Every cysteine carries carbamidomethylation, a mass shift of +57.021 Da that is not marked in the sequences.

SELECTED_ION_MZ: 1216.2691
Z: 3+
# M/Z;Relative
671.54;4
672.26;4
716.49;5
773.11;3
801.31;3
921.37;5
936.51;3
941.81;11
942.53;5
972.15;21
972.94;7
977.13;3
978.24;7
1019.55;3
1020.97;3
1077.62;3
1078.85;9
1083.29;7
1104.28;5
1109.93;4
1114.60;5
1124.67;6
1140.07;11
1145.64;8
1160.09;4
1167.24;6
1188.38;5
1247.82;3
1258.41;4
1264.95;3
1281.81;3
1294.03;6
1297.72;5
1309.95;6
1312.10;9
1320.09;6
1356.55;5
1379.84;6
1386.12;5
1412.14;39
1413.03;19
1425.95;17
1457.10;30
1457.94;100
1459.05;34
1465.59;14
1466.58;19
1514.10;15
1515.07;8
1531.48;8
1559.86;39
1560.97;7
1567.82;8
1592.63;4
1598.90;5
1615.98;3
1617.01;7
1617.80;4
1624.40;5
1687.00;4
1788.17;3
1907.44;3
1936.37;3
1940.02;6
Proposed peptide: not identified

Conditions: Material from Arabidopsis thaliana was analysed. Proteins were proteolysed with trypsin. Mass spectrometer: LTQ Orbitrap Velos. Expect fragment mass errors of up to 0.5 m/z.